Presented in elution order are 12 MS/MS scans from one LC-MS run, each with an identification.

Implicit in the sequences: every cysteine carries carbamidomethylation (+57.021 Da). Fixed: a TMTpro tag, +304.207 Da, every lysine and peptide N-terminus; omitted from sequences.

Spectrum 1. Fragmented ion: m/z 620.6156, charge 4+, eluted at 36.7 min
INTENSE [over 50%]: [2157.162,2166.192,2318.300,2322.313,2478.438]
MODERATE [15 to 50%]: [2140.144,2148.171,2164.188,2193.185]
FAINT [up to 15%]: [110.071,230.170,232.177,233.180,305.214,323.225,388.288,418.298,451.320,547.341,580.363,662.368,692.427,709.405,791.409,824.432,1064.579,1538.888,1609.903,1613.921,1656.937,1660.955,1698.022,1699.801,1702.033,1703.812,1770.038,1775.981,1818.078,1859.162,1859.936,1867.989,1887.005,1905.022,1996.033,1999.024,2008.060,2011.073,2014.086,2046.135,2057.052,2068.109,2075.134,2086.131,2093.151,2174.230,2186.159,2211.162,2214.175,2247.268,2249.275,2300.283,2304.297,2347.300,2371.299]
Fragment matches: 662.368 -> b3; 709.405 -> y3; 305.214 -> intact tag; 451.320 -> y1; 418.298 -> b1; 824.432 -> y4; 547.341 -> b2; 1818.078 -> y7; 580.363 -> y2; 791.409 -> b4
Proposed peptides:
#1 IEDEKKDEEK, probability 0.90

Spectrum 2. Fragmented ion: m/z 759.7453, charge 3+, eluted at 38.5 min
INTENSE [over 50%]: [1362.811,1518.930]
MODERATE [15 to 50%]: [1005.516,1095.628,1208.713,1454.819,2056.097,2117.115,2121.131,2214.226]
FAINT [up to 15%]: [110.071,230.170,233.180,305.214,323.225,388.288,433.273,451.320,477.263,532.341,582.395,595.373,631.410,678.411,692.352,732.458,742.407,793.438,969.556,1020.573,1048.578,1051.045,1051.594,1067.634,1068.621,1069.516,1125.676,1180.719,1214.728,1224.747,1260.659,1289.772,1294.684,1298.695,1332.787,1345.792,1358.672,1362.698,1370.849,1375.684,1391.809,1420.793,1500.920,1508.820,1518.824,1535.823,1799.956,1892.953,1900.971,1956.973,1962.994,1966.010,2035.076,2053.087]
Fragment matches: 1095.628 -> b5; 1208.713 -> b6; 1005.516 -> y7-CH4SO; 451.320 -> y1; 1069.516 -> y7; 1180.719 -> a6; 305.214 -> intact tag; 1535.823 -> b9; 1420.793 -> b8; 595.373 -> y3; 793.438 -> y5-CH4SO; 678.411 -> y4-CH4SO; 477.263 -> b2; 1067.634 -> a5; 742.407 -> y4
Proposed peptides:
#1 GDKGEIPDDM(+15.99)GSK, probability 0.90
Protein: Disks large homolog 1 (Dlg1, Q62696)

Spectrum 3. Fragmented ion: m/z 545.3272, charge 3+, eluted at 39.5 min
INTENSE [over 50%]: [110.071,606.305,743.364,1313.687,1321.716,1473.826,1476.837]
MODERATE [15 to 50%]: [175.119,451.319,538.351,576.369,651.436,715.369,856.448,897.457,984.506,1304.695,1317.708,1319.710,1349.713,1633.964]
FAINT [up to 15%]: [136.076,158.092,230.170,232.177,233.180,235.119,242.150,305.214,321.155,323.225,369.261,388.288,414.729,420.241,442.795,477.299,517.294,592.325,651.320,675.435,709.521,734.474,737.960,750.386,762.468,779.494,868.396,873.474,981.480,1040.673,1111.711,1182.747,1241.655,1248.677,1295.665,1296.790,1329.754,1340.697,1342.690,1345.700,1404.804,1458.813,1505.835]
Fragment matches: 1633.964 -> precursor; 897.457 -> y8; 175.119 -> y1; 651.320 -> y6; 305.214 -> intact tag; 1040.673 -> b4; 1111.711 -> b5; 136.076 -> imm. Y; 1182.747 -> b6; 1296.790 -> b7; 750.386 -> y7; 158.092 -> y1-NH3; 709.521 -> a1; 442.795 -> b2++; 369.261 -> b1++; 321.155 -> y2-NH3
Proposed peptides:
#1 KFVGAANYR, probability 0.90
Another precursor seems to contribute: EGDHLQISK/3 at m/z 545.65, with 451.319 -> y1; 538.351 -> y2; 606.305 -> b3; 651.436 -> y3; 743.364 -> b4; 779.494 -> y4; 856.448 -> b5; 984.506 -> b6

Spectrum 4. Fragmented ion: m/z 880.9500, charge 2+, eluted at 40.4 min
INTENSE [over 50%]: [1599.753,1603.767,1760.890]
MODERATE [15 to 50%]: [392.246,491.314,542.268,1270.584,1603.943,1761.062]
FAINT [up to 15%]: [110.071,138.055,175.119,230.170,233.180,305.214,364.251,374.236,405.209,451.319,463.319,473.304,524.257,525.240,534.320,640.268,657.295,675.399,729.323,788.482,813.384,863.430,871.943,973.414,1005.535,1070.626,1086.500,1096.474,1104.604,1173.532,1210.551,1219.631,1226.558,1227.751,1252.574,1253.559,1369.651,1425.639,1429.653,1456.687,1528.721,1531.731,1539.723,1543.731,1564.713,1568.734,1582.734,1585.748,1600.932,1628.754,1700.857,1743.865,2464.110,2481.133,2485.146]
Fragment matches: 1760.890 -> precursor; 542.268 -> y4; 1270.584 -> y11; 392.246 -> b1; 491.314 -> b2; 1219.631 -> b9; 175.119 -> y1; 463.319 -> a2; 1369.651 -> y12; 871.943 -> precursor-H2O++; 1253.559 -> y11-NH3; 473.304 -> b2-H2O; 813.384 -> y7; 973.414 -> y8; 305.214 -> intact tag; 1173.532 -> y10; 1252.574 -> y11-H2O; 110.071 -> imm. H; 675.399 -> b4; 1086.500 -> y9; 525.240 -> y4-NH3; 788.482 -> b5; 657.295 -> y5; 364.251 -> a1; 1104.604 -> b8; 640.268 -> y5-NH3; 524.257 -> y4-H2O; 1005.535 -> b7; 405.209 -> y3
Proposed peptides:
#1 SVPSLCGVDHTER, probability 0.99
Protein: Protein kinase C gamma type (Prkcg, P63319)

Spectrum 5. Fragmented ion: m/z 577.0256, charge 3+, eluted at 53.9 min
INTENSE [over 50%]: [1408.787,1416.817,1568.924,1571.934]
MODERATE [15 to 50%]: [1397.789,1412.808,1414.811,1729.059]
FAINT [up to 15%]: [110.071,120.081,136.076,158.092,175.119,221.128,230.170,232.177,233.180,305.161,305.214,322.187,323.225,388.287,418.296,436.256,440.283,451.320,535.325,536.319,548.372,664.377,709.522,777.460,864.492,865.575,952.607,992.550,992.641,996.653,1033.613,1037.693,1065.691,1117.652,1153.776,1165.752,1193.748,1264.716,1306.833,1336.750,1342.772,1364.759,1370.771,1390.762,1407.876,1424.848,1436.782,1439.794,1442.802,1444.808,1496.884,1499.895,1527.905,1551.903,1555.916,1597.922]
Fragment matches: 1729.059 -> precursor; 175.119 -> y1; 1193.748 -> b5; 992.550 -> y8; 120.081 -> imm. F; 1065.691 -> b4; 305.214 -> intact tag; 952.607 -> b3; 864.492 -> y7; 1306.833 -> b6; 158.092 -> y1-NH3; 777.460 -> y6; 1407.876 -> b7; 664.377 -> y5; 1037.693 -> a4; 536.319 -> y4; 305.161 -> y2-NH3; 322.187 -> y2; 865.575 -> b2; 709.522 -> a1; 1165.752 -> a5
Proposed peptides:
#1 KQSLQLTFR, probability 0.90

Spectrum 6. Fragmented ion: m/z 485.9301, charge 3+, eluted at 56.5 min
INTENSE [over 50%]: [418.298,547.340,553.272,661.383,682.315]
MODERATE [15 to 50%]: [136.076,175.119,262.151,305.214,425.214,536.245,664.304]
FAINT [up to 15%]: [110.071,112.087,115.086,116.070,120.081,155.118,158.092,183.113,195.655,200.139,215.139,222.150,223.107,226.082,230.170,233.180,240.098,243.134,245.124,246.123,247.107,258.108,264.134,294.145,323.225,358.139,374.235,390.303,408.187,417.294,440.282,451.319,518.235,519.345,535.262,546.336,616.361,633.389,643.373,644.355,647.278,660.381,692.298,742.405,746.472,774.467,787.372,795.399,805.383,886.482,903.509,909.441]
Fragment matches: 661.383 -> b3; 553.272 -> y4; 418.298 -> b1; 682.315 -> y5; 547.340 -> b2; 425.214 -> y3; 664.304 -> y5-H2O; 175.119 -> y1; 536.245 -> y4-NH3; 305.214 -> intact tag; 136.076 -> imm. Y; 262.151 -> y2; 390.303 -> a1; 633.389 -> a3; 774.467 -> b4; 535.262 -> y4-H2O; 245.124 -> y2-NH3; 795.399 -> y6; 158.092 -> y1-NH3; 519.345 -> a2; 408.187 -> y3-NH3; 746.472 -> a4; 240.098 -> EQ-H2O internal; 258.108 -> EQ internal; 886.482 -> b5-NH3; 903.509 -> b5; 644.355 -> b3-NH3; 643.373 -> b3-H2O; 215.139 -> LE-CO internal; 909.441 -> y7; 112.087 -> imm. R-NH3; 243.134 -> LE internal
Proposed peptides:
#1 LENLEQYSR, probability 0.99
Protein: Neuronal pentraxin-1 (Nptx1, P47971)

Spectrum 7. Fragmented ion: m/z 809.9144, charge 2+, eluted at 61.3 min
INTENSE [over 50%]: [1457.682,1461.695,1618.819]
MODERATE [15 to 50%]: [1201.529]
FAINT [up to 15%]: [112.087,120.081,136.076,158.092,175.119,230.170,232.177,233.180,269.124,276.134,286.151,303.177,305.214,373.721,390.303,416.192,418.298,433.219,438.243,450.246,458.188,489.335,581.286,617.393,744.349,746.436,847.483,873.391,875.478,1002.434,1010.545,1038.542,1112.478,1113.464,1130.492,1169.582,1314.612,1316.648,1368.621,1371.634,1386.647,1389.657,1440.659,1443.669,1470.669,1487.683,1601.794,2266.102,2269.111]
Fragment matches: 1618.819 -> precursor; 1201.529 -> y9; 875.478 -> b5; 744.349 -> y5; 418.298 -> b1; 175.119 -> y1; 873.391 -> y6; 1038.542 -> b6; 390.303 -> a1; 305.214 -> intact tag; 1130.492 -> y8; 136.076 -> imm. Y; 1169.582 -> b7; 746.436 -> b4; 120.081 -> imm. F; 489.335 -> b2; 617.393 -> b3; 1002.434 -> y7; 286.151 -> y2-NH3; 433.219 -> y3-NH3; 581.286 -> y4; 450.246 -> y3; 1316.648 -> b8; 1010.545 -> a6; 303.177 -> y2; 112.087 -> imm. R-NH3; 158.092 -> y1-NH3; 847.483 -> a5; 1113.464 -> y8-NH3; 458.188 -> AQEE internal; 1112.478 -> y8-H2O
Proposed peptides:
#1 IAQEEYMFQR, probability 0.99
Protein: Connector enhancer of kinase suppressor of ras 2 (Cnksr2, Q9Z1T4)

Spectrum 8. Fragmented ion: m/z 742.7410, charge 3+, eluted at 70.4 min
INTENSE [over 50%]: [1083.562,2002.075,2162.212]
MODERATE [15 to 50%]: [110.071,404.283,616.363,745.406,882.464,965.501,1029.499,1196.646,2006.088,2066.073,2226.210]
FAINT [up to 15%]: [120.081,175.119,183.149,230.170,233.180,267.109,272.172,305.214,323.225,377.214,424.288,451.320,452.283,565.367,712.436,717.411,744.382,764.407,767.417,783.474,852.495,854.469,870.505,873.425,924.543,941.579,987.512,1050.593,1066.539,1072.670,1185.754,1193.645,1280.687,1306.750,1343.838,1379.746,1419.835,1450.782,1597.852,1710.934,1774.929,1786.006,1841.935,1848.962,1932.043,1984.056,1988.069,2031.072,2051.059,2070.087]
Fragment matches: 2226.210 -> precursor; 377.214 -> y3; 565.367 -> b2; 452.283 -> b1; 924.543 -> y5; 1597.852 -> y12-CH4SO; 712.436 -> b3; 175.119 -> y1; 1710.934 -> y13-CH4SO; 1450.782 -> y11-CH4SO; 305.214 -> intact tag; 1193.645 -> y8-CH4SO; 1379.746 -> y10-CH4SO; 120.081 -> imm. F; 783.474 -> b4; 870.505 -> b5; 1786.006 -> b11-CH4SO; 1774.929 -> y13; 852.495 -> b5-H2O; 424.288 -> a1
Proposed peptides:
#1 FLFASVM(+15.99)ADKDTTR, probability 0.90
Protein: Sortilin (Sort1, O54861)

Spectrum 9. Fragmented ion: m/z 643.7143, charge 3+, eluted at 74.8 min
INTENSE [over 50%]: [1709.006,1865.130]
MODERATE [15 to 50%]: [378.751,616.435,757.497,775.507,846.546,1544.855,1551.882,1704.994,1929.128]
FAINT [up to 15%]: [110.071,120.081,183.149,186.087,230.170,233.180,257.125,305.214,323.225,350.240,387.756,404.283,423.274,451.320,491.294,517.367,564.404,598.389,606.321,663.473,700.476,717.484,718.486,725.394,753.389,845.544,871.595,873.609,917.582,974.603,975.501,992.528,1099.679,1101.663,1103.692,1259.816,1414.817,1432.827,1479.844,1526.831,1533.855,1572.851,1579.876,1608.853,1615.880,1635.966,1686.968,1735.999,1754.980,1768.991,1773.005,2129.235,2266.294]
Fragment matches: 1929.128 -> precursor; 606.321 -> b2; 1259.816 -> y8-CH4SO; 451.320 -> y1; 725.394 -> a3; 873.609 -> y5; 564.404 -> y2; 120.081 -> imm. F; 663.473 -> y3; 753.389 -> b3; 305.214 -> intact tag; 992.528 -> b5-CH4SO; 491.294 -> b1; 1414.817 -> b9-CH4SO
Proposed peptides:
#1 WDFM(+15.99)RPIVLK, probability 0.90
Protein: Cullin-5 (Cul5, Q9JJ31)

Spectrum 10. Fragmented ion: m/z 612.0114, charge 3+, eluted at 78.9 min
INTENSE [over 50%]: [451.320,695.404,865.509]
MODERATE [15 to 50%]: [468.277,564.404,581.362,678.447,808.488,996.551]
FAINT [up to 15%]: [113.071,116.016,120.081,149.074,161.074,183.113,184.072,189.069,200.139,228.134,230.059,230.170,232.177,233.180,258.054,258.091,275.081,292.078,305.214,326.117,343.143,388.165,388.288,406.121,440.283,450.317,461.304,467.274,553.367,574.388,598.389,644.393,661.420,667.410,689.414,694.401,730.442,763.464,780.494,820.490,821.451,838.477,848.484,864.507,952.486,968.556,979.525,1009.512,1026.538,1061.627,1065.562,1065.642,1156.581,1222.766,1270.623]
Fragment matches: 695.404 -> b3; 865.509 -> b5; 451.320 -> y1; 468.277 -> b1; 808.488 -> b4; 581.362 -> b2; 564.404 -> y2; 678.447 -> y3; 996.551 -> b6; 838.477 -> y4; 821.451 -> y4-NH3; 275.081 -> CN internal; 661.420 -> y3-NH3; 305.214 -> intact tag; 848.484 -> b5-NH3; 440.283 -> a1; 780.494 -> a4; 667.410 -> a3; 968.556 -> a6; 228.134 -> LN internal; 200.139 -> LN-CO internal; 388.165 -> CNL internal; 979.525 -> b6-NH3; 1026.538 -> y6; 1009.512 -> y6-NH3; 161.074 -> GM-CO internal; 292.078 -> MC internal; 553.367 -> a2; 952.486 -> y5-NH3; 1270.623 -> b8; 406.121 -> MCN internal; 1156.581 -> b7; 189.069 -> GM internal
Proposed peptides:
#1 YLNLGMCNLK, probability 0.90
#2 YLNLGMCNIK, probability 0.10
The I/L forms fit the peaks equally well.

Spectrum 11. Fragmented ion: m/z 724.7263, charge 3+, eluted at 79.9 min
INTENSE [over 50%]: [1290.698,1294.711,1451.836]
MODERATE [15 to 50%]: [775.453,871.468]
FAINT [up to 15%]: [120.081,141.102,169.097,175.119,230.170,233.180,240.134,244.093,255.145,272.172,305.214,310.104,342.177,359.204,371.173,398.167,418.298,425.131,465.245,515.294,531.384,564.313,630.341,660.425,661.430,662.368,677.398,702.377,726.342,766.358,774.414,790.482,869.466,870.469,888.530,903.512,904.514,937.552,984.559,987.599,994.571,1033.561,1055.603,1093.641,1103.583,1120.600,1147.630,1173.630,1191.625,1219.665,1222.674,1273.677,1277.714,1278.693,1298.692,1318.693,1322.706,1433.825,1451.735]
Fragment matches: 775.453 -> b4; 531.384 -> b2; 418.298 -> b1; 660.425 -> b3; 175.119 -> y1; 869.466 -> y8; 630.341 -> y5; 272.172 -> y2; 305.214 -> intact tag; 255.145 -> y2-NH3; 903.512 -> b5
Proposed peptides:
#1 ILEDQESALPAAMVQPR, probability 0.90

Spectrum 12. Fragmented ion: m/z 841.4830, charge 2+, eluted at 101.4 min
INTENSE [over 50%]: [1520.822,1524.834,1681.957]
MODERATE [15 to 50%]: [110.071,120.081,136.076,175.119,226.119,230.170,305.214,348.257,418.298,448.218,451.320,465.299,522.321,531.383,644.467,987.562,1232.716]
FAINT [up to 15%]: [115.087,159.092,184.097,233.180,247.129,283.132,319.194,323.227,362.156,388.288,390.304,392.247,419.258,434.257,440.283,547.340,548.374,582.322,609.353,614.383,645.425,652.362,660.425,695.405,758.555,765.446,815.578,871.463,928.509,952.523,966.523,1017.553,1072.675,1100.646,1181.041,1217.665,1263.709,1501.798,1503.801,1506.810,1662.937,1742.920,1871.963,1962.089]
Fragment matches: 1681.957 -> precursor; 136.076 -> imm. Y; 305.214 -> intact tag; 175.119 -> y1; 987.562 -> y8; 695.405 -> b3; 159.092 -> imm. W; 1263.709 -> y10; 582.322 -> b2; 419.258 -> b1; 1100.646 -> y9; 952.523 -> b5
Proposed peptides:
#1 NYIWALSEILR, probability 0.90

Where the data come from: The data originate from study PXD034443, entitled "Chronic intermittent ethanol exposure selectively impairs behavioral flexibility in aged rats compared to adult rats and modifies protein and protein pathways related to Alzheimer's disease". The origin of the sample is Rattus norvegicus. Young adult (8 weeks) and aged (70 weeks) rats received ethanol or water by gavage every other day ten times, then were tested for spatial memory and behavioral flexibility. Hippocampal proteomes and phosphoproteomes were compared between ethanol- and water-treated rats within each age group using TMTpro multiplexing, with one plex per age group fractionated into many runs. The protease used was trypsin. Acquired on Q Exactive HF.